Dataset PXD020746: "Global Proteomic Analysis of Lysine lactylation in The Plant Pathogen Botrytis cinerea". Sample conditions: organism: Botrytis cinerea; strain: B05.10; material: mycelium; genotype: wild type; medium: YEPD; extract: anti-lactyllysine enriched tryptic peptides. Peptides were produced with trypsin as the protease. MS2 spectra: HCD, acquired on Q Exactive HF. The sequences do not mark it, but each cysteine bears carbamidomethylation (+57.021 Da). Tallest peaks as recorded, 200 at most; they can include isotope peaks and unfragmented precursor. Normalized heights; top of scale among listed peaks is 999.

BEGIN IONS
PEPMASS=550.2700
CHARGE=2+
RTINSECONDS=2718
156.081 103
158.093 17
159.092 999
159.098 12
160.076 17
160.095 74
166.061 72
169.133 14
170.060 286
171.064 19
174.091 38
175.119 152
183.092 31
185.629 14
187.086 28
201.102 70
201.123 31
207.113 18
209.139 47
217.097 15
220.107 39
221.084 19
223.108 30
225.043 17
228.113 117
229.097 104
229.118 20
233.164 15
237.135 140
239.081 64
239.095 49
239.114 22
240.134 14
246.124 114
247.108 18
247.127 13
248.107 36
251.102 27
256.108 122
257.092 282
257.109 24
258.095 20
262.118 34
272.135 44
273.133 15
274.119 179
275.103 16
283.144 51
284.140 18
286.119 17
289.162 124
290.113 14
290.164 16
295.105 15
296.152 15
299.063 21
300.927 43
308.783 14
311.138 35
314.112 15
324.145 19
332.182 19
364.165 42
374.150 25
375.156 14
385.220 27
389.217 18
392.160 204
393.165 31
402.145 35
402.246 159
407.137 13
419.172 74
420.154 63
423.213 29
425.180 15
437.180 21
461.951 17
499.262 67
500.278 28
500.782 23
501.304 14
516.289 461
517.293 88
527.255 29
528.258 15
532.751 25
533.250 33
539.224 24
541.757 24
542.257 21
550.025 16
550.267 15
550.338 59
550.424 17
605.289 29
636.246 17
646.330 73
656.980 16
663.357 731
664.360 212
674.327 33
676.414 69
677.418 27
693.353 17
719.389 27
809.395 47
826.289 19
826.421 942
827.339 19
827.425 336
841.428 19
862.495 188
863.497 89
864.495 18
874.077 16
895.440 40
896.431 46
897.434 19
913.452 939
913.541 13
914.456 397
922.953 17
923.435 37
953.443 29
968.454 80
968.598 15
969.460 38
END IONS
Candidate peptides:
1) WSYFNLNR [0.99]
Theoretical neutral mass: 1098.5247 Da; Mass error: +0.7 ppm; Matched intensity: 65%; Bond coverage: 7 of 7; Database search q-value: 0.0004
Interpreted peaks:
ion	m/z
y1-17	158.093
imm. W	159.092
imm. W M+1	160.095
y1	175.119
internal SY-28	223.108
a2	246.124
a2 M+1	247.127
internal SY	251.102
b2-18	256.108
b2-18 M+1	257.109
internal FN	262.118
y2-17	272.135
b2	274.119
internal YF-28	283.144
y2	289.162
y2 M+1	290.164
internal YF	311.138
y5^2	332.182
y3-17	385.220
y3	402.246
b3-18	419.172
internal YFN	425.180
b3	437.180
y4-17	499.262
y4	516.289
y4 M+1	517.293
p-17^2	541.757
p-17^2 M+1	542.257
p^2	550.267
y5-17	646.330
y5	663.357
y5 M+1	664.360
y6-17	809.395
y6	826.421
y6 M+1	827.425
y7-18	895.440
y7-17	896.431
y7-17 M+1	897.434
y7	913.452
y7 M+1	914.456